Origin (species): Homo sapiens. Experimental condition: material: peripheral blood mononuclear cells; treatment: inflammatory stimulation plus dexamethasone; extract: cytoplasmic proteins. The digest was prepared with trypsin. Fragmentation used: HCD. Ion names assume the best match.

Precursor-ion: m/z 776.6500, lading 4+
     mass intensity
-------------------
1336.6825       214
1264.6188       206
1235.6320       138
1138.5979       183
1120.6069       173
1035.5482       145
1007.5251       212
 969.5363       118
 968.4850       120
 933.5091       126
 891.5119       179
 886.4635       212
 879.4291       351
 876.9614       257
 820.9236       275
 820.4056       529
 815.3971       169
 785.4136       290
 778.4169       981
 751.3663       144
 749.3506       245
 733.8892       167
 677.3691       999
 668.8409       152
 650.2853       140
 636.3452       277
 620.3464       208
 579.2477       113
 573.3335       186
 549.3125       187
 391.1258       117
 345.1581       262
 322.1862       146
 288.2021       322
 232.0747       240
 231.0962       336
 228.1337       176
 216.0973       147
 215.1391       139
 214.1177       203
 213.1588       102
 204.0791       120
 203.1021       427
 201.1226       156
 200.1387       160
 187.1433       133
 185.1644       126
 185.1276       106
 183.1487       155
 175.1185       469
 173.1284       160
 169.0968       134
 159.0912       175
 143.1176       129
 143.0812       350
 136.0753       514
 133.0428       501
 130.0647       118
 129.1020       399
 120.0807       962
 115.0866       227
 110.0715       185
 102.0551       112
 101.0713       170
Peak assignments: 101.07 imm Q; 110.07 imm H; 115.09 a2; 120.08 imm F; 133.04 imm C(cam); 136.08 imm Y; 143.08 b2; 173.13 internal SL-CO; 175.12 y1; 185.16 internal LV-CO; 187.14 internal IT-CO; 200.14 internal NL-CO; 201.12 internal SL; 213.16 internal LV; 214.12 b3; 215.14 internal IT; 216.10 internal TN; 228.13 internal NL; 322.19 y2; 549.31 y4; 620.35 y5; 668.84 b13-NH3++; 677.37 y6; 733.89 b14++; 778.42 y7; 968.49 b9; 1035.55 y10; 1138.60 b11; 1264.62 y13
Candidate sequences:
1) AAAYNLVQHGITNLC(+57.02)VIGGDGSLTGANIFR with an M+1 precursor (prob. 90%)
Calculated monoisotopic mass: 3101.5717 Da
Share of listed intensity explained: 53%
Bond coverage: 13 of 29
Source protein: ATP-dependent 6-phosphofructokinase, liver type (PFKL, P17858)
Location: 100-129